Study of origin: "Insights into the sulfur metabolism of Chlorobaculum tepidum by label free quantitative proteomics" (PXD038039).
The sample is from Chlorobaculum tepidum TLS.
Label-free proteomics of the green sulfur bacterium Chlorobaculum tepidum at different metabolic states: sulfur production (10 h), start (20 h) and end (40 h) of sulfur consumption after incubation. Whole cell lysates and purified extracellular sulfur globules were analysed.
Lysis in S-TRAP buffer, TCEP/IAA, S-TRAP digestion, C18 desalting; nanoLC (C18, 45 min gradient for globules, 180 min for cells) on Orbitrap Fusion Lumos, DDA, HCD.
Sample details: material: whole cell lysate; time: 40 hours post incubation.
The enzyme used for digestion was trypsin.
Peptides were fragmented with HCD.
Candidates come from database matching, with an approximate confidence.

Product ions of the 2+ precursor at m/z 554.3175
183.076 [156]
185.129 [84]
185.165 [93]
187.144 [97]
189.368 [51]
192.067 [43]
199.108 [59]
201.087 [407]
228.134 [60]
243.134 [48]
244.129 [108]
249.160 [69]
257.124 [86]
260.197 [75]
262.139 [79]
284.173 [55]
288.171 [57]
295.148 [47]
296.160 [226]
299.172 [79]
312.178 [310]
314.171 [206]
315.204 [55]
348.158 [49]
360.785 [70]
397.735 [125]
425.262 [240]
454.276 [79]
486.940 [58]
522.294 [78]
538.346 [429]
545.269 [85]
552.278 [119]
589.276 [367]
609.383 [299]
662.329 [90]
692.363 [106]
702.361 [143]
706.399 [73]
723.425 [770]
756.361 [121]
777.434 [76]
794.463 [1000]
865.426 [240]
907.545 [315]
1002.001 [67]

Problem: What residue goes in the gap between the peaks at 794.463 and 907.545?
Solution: The distance between the peaks is 113.082, which fits the residue mass of leucine or isoleucine (L/I), 113.084.

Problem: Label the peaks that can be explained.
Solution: 312.178: y2 +HR, 425.262: y3 +I, 538.346: y4 +L, 609.383: y5 +A, 723.425: y6 +N, 794.463: y7 +A, 397.735: y7++, 907.545: y8 +L, 454.276: y8++, 201.087: b2 +EA, 314.171: b3 +L, 295.148: y2-NH3, 706.399: y6-NH3, 777.434: y7-NH3, 183.076: b2-H2O, 296.160: b3-H2O, 552.278: b6-H2O, 185.129: internal AL, 257.124: internal ANA, 299.172: internal LAN

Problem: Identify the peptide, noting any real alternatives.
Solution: EALANALIHR (high)
Looks chimeric with: SGVYLGPEMR, charge 2, m/z 554.78; its peaks: 244.129: b3, 589.276: y5, 702.361: y6, 865.426: y7